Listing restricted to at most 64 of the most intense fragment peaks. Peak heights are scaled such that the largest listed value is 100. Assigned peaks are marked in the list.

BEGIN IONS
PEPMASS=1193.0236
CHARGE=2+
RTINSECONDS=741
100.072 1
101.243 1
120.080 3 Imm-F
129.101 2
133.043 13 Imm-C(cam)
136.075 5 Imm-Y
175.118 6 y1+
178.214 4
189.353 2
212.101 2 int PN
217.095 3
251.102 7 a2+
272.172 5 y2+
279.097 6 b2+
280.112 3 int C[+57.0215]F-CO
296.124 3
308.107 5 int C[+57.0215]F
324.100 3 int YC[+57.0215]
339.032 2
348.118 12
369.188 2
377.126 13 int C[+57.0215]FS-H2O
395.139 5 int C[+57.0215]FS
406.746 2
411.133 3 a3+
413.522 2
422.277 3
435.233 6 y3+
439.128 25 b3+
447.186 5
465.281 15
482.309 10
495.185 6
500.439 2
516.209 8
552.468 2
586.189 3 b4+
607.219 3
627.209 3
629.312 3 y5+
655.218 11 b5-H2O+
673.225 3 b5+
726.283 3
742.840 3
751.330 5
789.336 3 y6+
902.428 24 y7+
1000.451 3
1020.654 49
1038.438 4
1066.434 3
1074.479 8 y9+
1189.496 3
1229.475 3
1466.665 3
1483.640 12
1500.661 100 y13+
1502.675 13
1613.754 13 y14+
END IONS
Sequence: DYC[+57.0215]FSVIPNTNGDIC[+57.0215]GHYPR [0.99]
Mods: carbamidomethylation on C3 and carbamidomethylation on C15; Calculated monoisotopic mass: 2384.0314 Da; Share of listed intensity explained: 58%; Backbone bonds with an ion: 13 of 19; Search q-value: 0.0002; Order not shown by the fragments: D1-Y2, P8-N11, G12-D13, G16-H17

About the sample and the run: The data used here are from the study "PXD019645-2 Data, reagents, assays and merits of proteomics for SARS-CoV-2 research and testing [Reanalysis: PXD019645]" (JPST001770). Cleavage enzyme: trypsin. Note that the instrument was Orbitrap Fusion Lumos.